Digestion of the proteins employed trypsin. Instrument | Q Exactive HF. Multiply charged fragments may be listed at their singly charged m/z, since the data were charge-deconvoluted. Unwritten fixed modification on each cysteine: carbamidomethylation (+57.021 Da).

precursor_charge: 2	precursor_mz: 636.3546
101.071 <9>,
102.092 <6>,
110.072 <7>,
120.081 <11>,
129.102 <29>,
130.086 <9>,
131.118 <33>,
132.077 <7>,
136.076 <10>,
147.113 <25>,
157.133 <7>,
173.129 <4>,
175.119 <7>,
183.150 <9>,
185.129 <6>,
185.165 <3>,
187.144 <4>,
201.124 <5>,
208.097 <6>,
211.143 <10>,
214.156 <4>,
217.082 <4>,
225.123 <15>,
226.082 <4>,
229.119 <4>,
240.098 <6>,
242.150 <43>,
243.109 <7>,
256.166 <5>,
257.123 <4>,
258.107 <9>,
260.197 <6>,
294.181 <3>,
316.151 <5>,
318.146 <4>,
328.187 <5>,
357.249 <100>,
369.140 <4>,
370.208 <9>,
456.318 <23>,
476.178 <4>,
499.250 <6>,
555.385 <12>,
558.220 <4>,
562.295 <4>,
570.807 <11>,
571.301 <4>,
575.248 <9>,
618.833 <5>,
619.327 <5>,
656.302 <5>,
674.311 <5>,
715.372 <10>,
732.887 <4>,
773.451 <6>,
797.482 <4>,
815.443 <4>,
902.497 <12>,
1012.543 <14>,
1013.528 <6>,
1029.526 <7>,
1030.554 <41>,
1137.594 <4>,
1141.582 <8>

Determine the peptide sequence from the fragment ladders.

Precursor neutral mass is 1270.695 Da (m/z 636.3546, charge state 2+).

From the C-terminus, the y series, with water plus one proton (19.018) as its origin:
y1 147.113: +128.095 = K
y2 260.197: +113.084 = L/I
y3 357.249: +97.052 = P
y4 456.318: +99.069 = V
y5 555.385: +99.067 = V
y(n) 773.451: +218.066 = a gap (could be A + M(+15.99), or M + S, in either order)
y(n) 902.497: +129.046 = E
y(n) 1030.554: +128.057 = Q
What remains between the final y ion and the whole peptide (MH+)? 241.15 = a gap (could be L/I + Q, in either order)

Here is the b series, read from the N-terminus and starting from a proton (1.007):
b2 242.150: +241.143 = a gap (could be L/I + Q, in either order)
b3 370.208: +128.058 = Q
b4 499.250: +129.042 = E

These singly charged ions give only part of the sequence: [gap 241.143]QE[gap 218.066]VVPLK. L is written for L/I.

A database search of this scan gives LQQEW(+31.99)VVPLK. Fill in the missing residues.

LQ accounts for the 241.143 gap (calc. 241.143).
W(+31.99) accounts for the 218.066 gap (calc. 218.069).
Its calculated mass is 1270.692 Da, and the precursor gives 1270.695.

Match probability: 0.90
Ion assignments: 101.071 imm(Q) | 129.102 y(1)-H2O | 130.086 y(1)-NH3 | 147.113 y(1) | 183.150 PL-CO internal | 211.143 PL internal | 214.156 a(2) | 225.123 b(2)-NH3 | 240.098 QE-H2O internal | 242.150 b(2) | 257.123 QQ internal | 258.107 QE internal | 260.197 y(2) | 318.146 W(+31.99)V internal | 357.249 y(3) | 370.208 b(3) | 456.318 y(4) | 476.178 QEW(+31.99) internal | 499.250 b(4) | 555.385 y(5) | 570.807 y(9)-H2O^2+ | 571.301 y(9)-NH3^2+ | 575.248 QEW(+31.99)V internal | 773.451 y(6) | 902.497 y(7) | 1012.543 y(8)-H2O | 1013.528 y(8)-NH3 | 1030.554 y(8) | 1141.582 y(9)-NH3